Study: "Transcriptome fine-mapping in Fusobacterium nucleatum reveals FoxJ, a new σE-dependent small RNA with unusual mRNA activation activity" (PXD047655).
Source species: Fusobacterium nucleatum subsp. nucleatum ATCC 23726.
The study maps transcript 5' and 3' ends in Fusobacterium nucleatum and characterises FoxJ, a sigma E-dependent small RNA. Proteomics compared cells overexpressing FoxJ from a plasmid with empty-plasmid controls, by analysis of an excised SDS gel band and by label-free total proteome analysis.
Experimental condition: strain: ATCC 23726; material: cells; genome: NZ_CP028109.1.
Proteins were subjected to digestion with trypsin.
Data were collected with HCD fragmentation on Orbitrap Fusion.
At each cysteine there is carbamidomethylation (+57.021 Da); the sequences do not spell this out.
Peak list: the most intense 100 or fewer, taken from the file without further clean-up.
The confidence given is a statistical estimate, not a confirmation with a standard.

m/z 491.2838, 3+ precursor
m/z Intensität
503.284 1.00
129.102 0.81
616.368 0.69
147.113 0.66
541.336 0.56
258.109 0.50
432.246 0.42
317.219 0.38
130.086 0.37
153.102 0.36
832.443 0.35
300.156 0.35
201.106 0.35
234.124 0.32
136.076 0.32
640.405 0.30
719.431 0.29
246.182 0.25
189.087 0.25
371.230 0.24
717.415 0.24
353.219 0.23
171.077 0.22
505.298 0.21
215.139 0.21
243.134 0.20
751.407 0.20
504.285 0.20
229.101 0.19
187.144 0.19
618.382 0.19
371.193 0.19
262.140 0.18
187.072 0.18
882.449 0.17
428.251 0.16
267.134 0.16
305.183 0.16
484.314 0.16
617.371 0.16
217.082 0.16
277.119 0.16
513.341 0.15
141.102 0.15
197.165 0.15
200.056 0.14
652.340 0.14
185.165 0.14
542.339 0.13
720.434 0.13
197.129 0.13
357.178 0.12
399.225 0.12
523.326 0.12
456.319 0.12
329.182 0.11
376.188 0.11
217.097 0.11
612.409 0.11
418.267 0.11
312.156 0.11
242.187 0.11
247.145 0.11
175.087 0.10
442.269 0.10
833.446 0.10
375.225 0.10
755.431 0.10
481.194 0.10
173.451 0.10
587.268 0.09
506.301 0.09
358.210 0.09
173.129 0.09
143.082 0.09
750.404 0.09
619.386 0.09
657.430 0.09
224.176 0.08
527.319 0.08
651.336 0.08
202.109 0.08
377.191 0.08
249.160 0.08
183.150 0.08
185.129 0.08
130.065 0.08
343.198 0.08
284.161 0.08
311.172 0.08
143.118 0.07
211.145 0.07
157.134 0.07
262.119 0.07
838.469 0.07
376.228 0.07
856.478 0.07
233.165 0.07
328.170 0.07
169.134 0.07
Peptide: KLEIGVN[Deamidated]TLADAVK
Reliability: 0.99
Other candidates: none in contention
Molecular formula: C65H114N16O22
Monoisotopic mass: 1470.8294 Da
Precursor mass error: +0.1 ppm
Backbone bonds with an ion: 12 of 13
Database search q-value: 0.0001
Peak identities: [(147.113, "y1"), (246.182, "y2"), (317.219, "y3"), (432.246, "y4"), (503.284, "y5"), (616.368, "y6"), (717.415, "y7"), (832.443, "y8"), (242.187, "b2"), (371.230, "b3"), (484.314, "b4"), (541.336, "b5"), (640.405, "b6"), (755.431, "b7"), (856.478, "b8"), (129.102, "y1-H2O"), (130.086, "y1-NH3"), (224.176, "b2-H2O"), (353.219, "b3-H2O"), (523.326, "b5-H2O"), (838.469, "b8-H2O"), (456.319, "a4"), (513.341, "a5"), (612.409, "a6"), (258.109, "int. ADA"), (300.156, "int. EIG"), (357.178, "int. ADAV"), (371.193, "int. LADA"), (399.225, "int. EIGV"), (504.285, "y5 M+1"), (542.339, "b5 M+1"), (617.371, "y6 M+1"), (833.446, "y8 M+1")]